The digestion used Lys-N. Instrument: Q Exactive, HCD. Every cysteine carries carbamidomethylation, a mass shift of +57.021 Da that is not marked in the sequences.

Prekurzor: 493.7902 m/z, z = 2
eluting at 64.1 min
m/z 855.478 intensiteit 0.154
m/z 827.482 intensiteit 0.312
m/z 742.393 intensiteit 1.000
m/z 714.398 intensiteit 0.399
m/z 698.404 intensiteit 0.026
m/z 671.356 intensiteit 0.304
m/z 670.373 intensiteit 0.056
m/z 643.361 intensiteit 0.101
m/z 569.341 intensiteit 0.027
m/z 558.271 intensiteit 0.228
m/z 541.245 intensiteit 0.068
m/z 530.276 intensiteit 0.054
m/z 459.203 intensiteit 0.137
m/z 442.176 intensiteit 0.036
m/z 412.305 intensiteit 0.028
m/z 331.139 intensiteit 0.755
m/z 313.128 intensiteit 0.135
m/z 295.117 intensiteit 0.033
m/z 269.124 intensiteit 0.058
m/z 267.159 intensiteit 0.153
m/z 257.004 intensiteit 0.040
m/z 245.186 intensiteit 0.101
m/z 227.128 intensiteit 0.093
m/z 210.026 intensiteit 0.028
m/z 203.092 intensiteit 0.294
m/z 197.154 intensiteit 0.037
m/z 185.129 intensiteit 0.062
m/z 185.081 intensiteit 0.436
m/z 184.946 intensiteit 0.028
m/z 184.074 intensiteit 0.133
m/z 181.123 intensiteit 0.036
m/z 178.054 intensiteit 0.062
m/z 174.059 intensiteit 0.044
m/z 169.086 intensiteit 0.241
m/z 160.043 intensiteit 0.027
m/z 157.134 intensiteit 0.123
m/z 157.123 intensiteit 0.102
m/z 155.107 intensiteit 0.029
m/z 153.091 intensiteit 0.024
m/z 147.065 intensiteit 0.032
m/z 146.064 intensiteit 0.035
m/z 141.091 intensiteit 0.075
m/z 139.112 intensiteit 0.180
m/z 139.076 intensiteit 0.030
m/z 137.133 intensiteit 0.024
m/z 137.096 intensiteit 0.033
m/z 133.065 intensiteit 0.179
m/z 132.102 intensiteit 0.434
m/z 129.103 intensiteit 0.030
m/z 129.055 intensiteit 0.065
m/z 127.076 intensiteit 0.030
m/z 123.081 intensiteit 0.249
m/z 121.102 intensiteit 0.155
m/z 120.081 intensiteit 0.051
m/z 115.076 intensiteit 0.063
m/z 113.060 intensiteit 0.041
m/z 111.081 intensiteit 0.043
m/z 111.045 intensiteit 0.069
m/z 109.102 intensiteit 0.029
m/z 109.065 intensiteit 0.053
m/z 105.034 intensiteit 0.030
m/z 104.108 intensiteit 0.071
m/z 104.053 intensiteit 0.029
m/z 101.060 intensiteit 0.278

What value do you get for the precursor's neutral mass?
The expression (m/z − 1.00728) × 2 evaluates to 985.566 Da.

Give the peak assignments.
132.10 y1+, 245.19 y2+, 174.06 b1+, 459.20 b3+, 558.27 b4+, 671.36 b5+, 742.39 b6+, 855.48 b7+, 442.18 b3-NH3+, 541.25 b4-NH3+, 146.06 a1+, 530.28 a4+, 643.36 a5+, 714.40 a6+, 827.48 a7+, 104.05 immonium M

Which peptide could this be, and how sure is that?
[+42.0106]-MERVIAIL (99%)

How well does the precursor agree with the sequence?
The error is +2.8 ppm, given a calculated m/z of 493.7888.

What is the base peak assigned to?
The ion at m/z 742.393 is b6+, corresponding to the first 6 residues (MERVIA), charge 1+.

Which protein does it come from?
RWD domain-containing protein (BOX15_Mlig034055g1, A0A267EQ14), residues 3 to 10; number of other genes with the same peptide: 2.

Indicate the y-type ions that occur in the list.
y1 and y2.